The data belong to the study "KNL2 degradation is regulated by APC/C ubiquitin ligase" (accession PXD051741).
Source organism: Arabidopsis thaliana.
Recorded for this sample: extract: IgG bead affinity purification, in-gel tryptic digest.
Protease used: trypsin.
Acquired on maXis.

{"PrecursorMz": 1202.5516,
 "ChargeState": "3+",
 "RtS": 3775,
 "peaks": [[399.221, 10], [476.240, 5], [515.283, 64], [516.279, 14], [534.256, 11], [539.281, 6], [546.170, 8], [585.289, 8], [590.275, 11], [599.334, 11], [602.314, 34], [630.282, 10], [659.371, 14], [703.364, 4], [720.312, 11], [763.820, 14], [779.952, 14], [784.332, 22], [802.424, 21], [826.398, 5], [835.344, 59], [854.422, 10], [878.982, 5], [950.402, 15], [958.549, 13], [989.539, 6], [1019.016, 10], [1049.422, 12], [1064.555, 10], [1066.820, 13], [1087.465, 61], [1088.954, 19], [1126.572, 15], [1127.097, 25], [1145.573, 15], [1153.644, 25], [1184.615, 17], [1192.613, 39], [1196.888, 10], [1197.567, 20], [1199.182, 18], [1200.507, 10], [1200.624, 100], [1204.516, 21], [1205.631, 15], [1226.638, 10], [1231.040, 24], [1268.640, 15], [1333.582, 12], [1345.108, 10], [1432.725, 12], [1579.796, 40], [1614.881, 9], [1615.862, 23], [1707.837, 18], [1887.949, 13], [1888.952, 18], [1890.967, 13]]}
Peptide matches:
* TSSVTNIVDDLSSIFGASASQSGGFQDVDGETEER | probable
PTMs: none; Elemental formula: C149H233N41O63; Calculated monoisotopic mass: 3604.6289 Da; Mass error: +1.1 ppm; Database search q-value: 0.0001; Order not shown by the fragments: T1-T5, D10-L11, S12-I14, G16-A17, S18-Q26, D27-V28, G30-E31, T32-R35
Annotation:
- y(21)++, 1087.465
- y(7), 835.344
- b(15), 1579.796
- y(24)++, 1231.040
- b(8), 802.424
- b(17), 1707.837
- b(11), 1145.573
- b(14), 1432.725
- y(9), 1049.422
- y(4), 534.256
- y(6), 720.312
- b(6), 590.275
- y(26)++, 1345.108
- prec-NH3+++, 1196.888
- b(5), 476.240
- b(7), 703.364